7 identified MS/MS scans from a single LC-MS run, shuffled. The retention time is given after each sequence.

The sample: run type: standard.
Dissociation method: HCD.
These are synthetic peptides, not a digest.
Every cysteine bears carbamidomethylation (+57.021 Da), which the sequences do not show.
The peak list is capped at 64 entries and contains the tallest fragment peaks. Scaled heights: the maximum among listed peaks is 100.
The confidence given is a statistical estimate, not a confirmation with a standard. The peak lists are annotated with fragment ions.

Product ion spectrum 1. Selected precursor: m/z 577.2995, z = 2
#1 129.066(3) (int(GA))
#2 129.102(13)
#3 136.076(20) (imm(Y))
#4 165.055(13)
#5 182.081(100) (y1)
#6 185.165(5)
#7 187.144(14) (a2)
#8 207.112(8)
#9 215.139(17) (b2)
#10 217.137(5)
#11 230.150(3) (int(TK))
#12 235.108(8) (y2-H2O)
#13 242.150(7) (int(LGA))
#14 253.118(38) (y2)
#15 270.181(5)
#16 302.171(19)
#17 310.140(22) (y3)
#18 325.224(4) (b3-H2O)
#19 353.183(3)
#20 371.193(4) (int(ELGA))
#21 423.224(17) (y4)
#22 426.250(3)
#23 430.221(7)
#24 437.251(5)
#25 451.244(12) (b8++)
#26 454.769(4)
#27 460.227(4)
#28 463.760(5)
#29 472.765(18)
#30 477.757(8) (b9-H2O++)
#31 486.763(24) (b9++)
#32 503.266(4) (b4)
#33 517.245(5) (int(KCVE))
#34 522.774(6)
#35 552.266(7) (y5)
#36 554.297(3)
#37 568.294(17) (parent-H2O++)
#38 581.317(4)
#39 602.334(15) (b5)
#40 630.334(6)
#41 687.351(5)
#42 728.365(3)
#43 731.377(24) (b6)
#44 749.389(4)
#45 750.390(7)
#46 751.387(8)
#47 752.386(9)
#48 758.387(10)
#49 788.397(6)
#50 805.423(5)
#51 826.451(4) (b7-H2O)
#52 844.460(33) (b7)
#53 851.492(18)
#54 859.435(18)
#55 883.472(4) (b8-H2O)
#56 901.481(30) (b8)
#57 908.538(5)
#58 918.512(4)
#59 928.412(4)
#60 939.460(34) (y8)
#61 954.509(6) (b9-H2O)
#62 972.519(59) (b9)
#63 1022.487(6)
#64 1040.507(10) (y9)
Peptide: LTKCVELGAY
Probability correct: 99%
Other candidates: nothing close
Elution time: 32.9 minutes

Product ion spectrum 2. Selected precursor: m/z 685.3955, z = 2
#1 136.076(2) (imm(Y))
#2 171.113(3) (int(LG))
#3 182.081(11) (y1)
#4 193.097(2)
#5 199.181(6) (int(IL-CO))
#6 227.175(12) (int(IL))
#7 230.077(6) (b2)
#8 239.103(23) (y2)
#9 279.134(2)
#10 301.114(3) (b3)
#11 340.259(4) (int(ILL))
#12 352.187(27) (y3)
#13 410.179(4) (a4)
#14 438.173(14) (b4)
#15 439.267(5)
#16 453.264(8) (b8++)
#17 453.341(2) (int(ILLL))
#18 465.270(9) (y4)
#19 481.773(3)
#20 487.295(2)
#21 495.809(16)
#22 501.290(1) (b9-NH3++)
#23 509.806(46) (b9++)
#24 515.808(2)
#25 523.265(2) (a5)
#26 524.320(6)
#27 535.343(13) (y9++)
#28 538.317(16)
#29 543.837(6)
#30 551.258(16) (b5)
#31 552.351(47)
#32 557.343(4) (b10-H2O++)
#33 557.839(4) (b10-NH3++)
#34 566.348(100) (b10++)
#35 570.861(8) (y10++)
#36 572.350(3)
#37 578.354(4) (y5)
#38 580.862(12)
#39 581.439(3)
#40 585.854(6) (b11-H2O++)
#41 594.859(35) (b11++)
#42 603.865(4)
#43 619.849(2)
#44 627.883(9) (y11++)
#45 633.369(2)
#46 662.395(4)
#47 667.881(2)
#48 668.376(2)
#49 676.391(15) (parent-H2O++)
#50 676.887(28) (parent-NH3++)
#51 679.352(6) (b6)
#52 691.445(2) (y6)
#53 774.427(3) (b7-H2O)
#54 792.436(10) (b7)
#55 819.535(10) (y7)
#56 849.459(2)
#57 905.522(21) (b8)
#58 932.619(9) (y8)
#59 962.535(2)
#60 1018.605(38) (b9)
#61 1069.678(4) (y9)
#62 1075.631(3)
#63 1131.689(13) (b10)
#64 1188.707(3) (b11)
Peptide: DNAHLKILLLGY
Probability correct: 99%
Other candidates: nothing close
Elution time: 50.1 minutes

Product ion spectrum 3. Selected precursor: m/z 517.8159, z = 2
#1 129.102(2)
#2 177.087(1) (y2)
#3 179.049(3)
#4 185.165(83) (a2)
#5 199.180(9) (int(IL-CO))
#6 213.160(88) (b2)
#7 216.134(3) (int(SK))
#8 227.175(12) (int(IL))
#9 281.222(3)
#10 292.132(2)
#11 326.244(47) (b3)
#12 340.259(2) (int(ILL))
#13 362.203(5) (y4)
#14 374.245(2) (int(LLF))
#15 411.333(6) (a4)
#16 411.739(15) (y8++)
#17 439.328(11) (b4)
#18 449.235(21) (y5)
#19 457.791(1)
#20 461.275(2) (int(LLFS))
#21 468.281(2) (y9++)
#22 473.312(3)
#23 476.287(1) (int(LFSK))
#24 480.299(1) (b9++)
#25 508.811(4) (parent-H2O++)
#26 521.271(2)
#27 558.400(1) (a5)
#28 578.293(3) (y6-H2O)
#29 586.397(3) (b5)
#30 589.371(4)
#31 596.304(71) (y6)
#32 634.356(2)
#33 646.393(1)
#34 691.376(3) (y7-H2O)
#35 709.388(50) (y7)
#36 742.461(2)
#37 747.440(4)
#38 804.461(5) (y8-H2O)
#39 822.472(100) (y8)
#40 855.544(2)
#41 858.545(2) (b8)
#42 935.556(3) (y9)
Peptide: VILLFSKGTG
Probability correct: 99%
Other candidates: nothing close
Elution time: 43.3 minutes

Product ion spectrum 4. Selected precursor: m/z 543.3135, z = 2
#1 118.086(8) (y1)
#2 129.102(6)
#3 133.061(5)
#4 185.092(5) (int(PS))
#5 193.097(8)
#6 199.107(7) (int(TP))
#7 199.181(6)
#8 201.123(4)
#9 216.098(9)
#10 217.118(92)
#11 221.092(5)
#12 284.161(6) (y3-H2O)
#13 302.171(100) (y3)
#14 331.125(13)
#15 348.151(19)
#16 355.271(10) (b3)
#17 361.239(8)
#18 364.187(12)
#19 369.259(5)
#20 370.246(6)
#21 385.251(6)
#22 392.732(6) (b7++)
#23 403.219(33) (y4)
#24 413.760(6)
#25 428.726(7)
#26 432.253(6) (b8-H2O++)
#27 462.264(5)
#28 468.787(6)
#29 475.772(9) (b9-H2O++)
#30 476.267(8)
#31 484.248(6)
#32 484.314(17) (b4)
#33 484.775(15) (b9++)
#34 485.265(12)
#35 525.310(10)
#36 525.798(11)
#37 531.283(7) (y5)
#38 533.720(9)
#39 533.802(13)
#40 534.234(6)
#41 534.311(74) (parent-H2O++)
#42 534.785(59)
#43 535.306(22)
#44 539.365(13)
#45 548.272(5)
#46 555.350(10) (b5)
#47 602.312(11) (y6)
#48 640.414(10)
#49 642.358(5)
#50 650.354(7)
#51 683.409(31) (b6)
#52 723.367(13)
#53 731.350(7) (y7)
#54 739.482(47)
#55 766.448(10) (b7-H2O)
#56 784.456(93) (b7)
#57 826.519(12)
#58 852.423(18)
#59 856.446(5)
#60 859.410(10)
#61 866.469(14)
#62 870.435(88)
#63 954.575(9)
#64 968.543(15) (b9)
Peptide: KLLEAQTPSV
Probability correct: 99%
Other candidates: nothing close
Elution time: 31.7 minutes

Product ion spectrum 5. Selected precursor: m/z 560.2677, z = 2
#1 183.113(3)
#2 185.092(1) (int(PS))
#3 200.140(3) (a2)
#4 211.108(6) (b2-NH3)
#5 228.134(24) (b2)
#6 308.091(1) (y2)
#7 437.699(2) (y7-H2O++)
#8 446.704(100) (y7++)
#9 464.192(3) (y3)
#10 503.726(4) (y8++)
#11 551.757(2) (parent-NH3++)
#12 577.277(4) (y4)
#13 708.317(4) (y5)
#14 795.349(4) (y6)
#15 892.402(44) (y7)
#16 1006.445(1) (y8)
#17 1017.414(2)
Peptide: LNPSMLRCE
Probability correct: 99%
Other candidates: nothing close
Elution time: 30.3 minutes

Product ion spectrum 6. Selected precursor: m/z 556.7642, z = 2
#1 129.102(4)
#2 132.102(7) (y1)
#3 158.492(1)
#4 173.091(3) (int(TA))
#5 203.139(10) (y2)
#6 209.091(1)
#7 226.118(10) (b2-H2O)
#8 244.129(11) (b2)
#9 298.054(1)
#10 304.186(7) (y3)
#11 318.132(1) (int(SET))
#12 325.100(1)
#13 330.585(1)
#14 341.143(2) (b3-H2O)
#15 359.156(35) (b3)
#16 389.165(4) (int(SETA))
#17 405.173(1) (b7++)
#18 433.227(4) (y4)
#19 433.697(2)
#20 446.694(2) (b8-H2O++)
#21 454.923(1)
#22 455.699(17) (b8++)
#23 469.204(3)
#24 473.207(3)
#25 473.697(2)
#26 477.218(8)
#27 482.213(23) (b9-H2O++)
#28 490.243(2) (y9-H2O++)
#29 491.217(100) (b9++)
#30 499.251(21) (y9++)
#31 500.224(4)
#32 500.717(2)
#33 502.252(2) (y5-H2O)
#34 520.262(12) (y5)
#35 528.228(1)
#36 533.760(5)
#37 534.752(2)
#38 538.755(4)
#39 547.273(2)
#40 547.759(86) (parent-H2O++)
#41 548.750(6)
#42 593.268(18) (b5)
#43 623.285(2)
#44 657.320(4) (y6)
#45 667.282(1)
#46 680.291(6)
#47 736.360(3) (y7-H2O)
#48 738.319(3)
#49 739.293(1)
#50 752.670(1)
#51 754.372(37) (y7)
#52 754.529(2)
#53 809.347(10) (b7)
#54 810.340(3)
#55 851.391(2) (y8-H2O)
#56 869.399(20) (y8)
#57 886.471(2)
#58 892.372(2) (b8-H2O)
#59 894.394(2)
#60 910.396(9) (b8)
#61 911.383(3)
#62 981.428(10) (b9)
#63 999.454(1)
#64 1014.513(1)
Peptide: DKDPHSETAL
Probability correct: 99%
Other candidates: nothing close
Elution time: 18.9 minutes

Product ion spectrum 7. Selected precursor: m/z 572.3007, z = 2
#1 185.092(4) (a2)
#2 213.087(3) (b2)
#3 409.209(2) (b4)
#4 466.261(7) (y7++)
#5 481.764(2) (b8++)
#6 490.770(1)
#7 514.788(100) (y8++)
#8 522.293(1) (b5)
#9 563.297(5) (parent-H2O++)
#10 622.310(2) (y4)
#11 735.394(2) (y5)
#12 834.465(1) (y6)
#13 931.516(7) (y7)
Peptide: DPPVLFRHY
Probability correct: 99%
Other candidates: nothing close
Elution time: 35.9 minutes